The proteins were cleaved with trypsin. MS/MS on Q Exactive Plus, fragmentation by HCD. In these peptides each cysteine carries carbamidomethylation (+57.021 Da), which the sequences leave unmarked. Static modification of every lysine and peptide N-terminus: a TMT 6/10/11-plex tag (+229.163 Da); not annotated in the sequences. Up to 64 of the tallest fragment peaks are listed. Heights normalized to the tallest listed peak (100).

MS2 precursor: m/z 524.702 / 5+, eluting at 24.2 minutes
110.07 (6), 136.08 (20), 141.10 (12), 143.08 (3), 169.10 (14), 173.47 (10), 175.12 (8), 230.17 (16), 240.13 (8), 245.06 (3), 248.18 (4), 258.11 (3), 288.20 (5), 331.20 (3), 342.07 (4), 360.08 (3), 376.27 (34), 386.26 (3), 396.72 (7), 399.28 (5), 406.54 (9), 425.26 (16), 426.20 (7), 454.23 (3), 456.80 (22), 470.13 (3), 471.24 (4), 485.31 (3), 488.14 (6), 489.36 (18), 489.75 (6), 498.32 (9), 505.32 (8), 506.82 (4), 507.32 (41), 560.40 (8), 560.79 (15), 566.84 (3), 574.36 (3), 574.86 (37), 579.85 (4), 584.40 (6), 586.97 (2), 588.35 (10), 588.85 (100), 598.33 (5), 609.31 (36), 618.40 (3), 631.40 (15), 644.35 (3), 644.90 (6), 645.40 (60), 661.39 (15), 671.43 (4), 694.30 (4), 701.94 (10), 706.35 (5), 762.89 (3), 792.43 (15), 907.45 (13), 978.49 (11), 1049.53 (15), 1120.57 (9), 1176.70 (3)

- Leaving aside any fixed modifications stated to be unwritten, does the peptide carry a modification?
  No, none to report.

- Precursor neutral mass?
  A neutral mass of 2618.474 Da follows from (m/z − 1.00728) × 5.

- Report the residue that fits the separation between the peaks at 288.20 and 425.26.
  They sit 137.06 apart, and that matches histidine (H) (residue mass 137.06).

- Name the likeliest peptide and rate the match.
  PLKDTYILPAAADMHVHLR
Reliability: secure, 99%

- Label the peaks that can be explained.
  - 588.85: b6^2
- 645.40: b7^2
- 507.32: b5^2
- 609.31: y11^2
- 456.80: b4^2
- 136.08: Y immonium
- 230.17: whole tag
- 425.26: y3
- 1049.53: y9
- 661.39: y5
- 560.79: y10^2
- 792.43: y6
- 169.10: PA internal
- 907.45: y7
- 141.10: PA-CO internal
- 978.49: y8
- 701.94: b8^2
- 406.54: y11^3
- 1120.57: y10
- 498.32: b5-H2O^2
- 175.12: y1
- 240.13: PAA internal
- 396.72: y6^2
- 426.20: PAAAD internal
- 110.07: H immonium
- 489.75: y8^2
- 288.20: y2
- 399.28: b3^2
- 579.85: b6-H2O^2
- 143.08: AA internal
- 454.23: y7^2
- 331.20: y5^2
- 258.11: AAD internal
- 1176.70: b6

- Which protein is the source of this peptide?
  dihydroorotase (CTHT_0063400, G0SED9, Chaetomium thermophilum), residues 2 to 20.

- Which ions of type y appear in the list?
  y1, y2, y3, y5, y6, y7, y8, y9, y10 and y11.

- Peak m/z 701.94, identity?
  The ion observed at m/z 701.94 is b8^2. It represents the first 8 residues (PLKDTYIL), charge 2+.